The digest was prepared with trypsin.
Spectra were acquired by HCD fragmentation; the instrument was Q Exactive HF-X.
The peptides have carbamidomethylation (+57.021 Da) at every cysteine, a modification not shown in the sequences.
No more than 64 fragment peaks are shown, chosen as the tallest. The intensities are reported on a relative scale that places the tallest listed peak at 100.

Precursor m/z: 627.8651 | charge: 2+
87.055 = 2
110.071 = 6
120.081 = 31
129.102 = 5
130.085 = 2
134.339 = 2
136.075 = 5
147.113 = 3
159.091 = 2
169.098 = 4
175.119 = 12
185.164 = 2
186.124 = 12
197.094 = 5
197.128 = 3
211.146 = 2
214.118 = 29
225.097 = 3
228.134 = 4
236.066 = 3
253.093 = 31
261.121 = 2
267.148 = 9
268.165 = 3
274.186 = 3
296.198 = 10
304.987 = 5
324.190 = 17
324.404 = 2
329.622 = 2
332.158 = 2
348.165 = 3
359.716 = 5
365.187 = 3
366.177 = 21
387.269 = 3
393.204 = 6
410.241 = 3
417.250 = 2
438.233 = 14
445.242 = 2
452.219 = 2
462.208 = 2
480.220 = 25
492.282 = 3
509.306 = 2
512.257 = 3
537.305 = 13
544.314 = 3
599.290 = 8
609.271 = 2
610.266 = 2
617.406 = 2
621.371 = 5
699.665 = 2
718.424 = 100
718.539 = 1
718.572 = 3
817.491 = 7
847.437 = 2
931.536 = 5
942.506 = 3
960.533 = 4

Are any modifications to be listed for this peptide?
Yes. Modification(s): cyclisation to pyroglutamate on the N-terminus.

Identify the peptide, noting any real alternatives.
[-17.0265]-QLVNVPSFIVR (confidence 99%)

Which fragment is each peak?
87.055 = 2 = imm N
110.071 = 6 = ?
120.081 = 31 = imm F
129.102 = 5 = ?
130.085 = 2 = ?
134.339 = 2 = ?
136.075 = 5 = ?
147.113 = 3 = ?
159.091 = 2 = ?
169.098 = 4 = ?
175.119 = 12 = y(1)
185.164 = 2 = ?
186.124 = 12 = internal-VN-CO
197.094 = 5 = ?
197.128 = 3 = a(2)
211.146 = 2 = ?
214.118 = 29 = internal-VN
225.097 = 3 = ?
228.134 = 4 = ?
236.066 = 3 = ?
253.093 = 31 = ?
261.121 = 2 = ?
267.148 = 9 = ?
268.165 = 3 = ?
274.186 = 3 = y(2)
296.198 = 10 = a(3)
304.987 = 5 = ?
324.190 = 17 = b(3)
324.404 = 2 = ?
329.622 = 2 = ?
332.158 = 2 = internal-PSF
348.165 = 3 = ?
359.716 = 5 = y(6)++
365.187 = 3 = ?
366.177 = 21 = ?
387.269 = 3 = y(3)
393.204 = 6 = ?
410.241 = 3 = a(4)
417.250 = 2 = ?
438.233 = 14 = b(4)
445.242 = 2 = internal-PSFI
452.219 = 2 = ?
462.208 = 2 = ?
480.220 = 25 = ?
492.282 = 3 = ?
509.306 = 2 = a(5)
512.257 = 3 = ?
537.305 = 13 = b(5)
544.314 = 3 = internal-PSFIV
599.290 = 8 = ?
609.271 = 2 = ?
610.266 = 2 = ?
617.406 = 2 = ?
621.371 = 5 = y(5)
699.665 = 2 = ?
718.424 = 100 = y(6)
718.539 = 1 = ?
718.572 = 3 = ?
817.491 = 7 = y(7)
847.437 = 2 = ?
931.536 = 5 = y(8)
942.506 = 3 = ?
960.533 = 4 = ?

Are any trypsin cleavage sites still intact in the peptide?
Zero missed sites.

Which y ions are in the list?
y1, y2, y3, y5, y6, y7 and y8.

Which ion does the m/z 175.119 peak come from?
What appears at m/z 175.119 is y(1), namely the last residue (R), charge 1+.